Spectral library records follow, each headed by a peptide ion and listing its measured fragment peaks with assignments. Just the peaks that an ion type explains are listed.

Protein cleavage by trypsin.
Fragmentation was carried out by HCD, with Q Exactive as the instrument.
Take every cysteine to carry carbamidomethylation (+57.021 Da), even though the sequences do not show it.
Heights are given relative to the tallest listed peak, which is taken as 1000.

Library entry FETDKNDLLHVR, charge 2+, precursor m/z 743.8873
110.072 : 128 immonium H
120.081 : 271 immonium F
175.119 : 547 y1
223.156 : 33 LH-CO internal
244.131 : 63 DK internal
249.123 : 437 a2
251.150 : 86 LH internal
274.187 : 224 y2
277.118 : 621 b2
327.165 : 79 TDK-H2O internal
345.177 : 118 TDK internal
378.166 : 100 b3
394.223 : 27 y3-NH3
411.247 : 466 y3
459.219 : 31 TDKN internal
475.179 : 71 b4-H2O
493.195 : 168 b4
497.794 : 282 y8^2
524.331 : 298 y4
555.304 : 198 y9^2
596.823 : 123 y10-H2O^2
597.316 : 94 y10-NH3^2
603.275 : 39 b5-H2O
605.830 : 1000 y10^2
621.286 : 40 b5
637.414 : 410 y5
661.346 : 108 y11-H2O^2
670.349 : 290 y11^2
752.439 : 274 y6
833.341 : 24 b7-NH3
866.485 : 763 y7
963.436 : 38 b8
994.582 : 300 y8
1076.518 : 101 b9
1109.605 : 204 y9
1210.652 : 315 y10
1213.585 : 87 b10
1312.650 : 171 b11
Reliability: 99%

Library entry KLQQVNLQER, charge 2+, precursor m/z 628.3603
101.071 : 63 immonium Q
101.108 : 74 a1
112.087 : 52 immonium R-NH3
158.093 : 35 y1-NH3
175.119 : 840 y1
242.186 : 239 b2
304.159 : 78 y2
352.234 : 224 b3-H2O
353.218 : 67 b3-NH3
370.245 : 213 b3
432.220 : 187 y3
498.766 : 273 y8-H2O^2
499.261 : 154 y8-NH3^2
507.767 : 60 y8^2
545.307 : 65 y4
597.374 : 73 b5
619.350 : 50 precursor-H2O^2
619.846 : 504 precursor-NH3^2
659.350 : 573 y5
758.414 : 486 y6
886.473 : 755 y7
997.501 : 163 y8-NH3
1014.532 : 1000 y8
1127.620 : 647 y9
Reliability: 99%

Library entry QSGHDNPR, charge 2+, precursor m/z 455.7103
70.066 : 73 immonium P
84.045 : 61 immonium Q-NH3
87.056 : 13 immonium N
101.071 : 85 a1
110.072 : 106 immonium H
112.087 : 69 immonium R-NH3
145.061 : 12 SG internal
158.093 : 15 y1-NH3
167.093 : 36 GH-CO internal
175.119 : 119 y1
188.104 : 18 a2
195.088 : 34 GH internal
198.088 : 92 b2-H2O
199.071 : 16 b2-NH3
216.099 : 22 b2
255.112 : 15 b3-H2O
255.146 : 49 y2-NH3
272.172 : 158 y2
310.116 : 10 GHD internal
319.655 : 138 y5^2
348.165 : 73 y6^2
369.189 : 15 y3-NH3
386.214 : 249 y3
391.680 : 93 y7^2
393.151 : 73 b4-NH3
446.704 : 697 precursor-H2O^2
447.199 : 1000 precursor-NH3^2
501.241 : 187 y4
507.198 : 65 b5-H2O
508.183 : 78 b5-NH3
622.227 : 40 b6-NH3
638.307 : 50 y5
695.321 : 112 y6
782.356 : 44 y7
Reliability: 99%